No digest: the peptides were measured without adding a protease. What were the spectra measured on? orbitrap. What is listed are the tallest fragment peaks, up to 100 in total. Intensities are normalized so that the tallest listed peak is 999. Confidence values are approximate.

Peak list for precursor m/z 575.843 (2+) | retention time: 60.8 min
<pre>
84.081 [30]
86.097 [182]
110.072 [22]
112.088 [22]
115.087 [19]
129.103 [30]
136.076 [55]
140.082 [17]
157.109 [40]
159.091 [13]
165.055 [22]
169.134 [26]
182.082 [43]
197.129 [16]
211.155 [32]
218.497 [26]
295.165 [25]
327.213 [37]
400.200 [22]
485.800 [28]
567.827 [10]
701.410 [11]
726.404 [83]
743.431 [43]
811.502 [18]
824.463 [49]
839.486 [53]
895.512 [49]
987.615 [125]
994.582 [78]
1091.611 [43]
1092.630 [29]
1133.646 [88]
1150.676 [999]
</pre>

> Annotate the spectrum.
182.08 -> y1+, 295.17 -> y2+, 824.46 -> y6+, 895.51 -> y7+, 994.58 -> y8+, 327.21 -> b3+, 743.43 -> b6+, 726.40 -> b6-NH3+, 839.49 -> b7-NH3+, 1150.68 -> precursor+, 86.10 -> imm. L/I, 112.09 -> imm. R-NH3, 136.08 -> imm. Y

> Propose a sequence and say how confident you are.
RVAPYRILY (99%)

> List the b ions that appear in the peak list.
b3 and b6.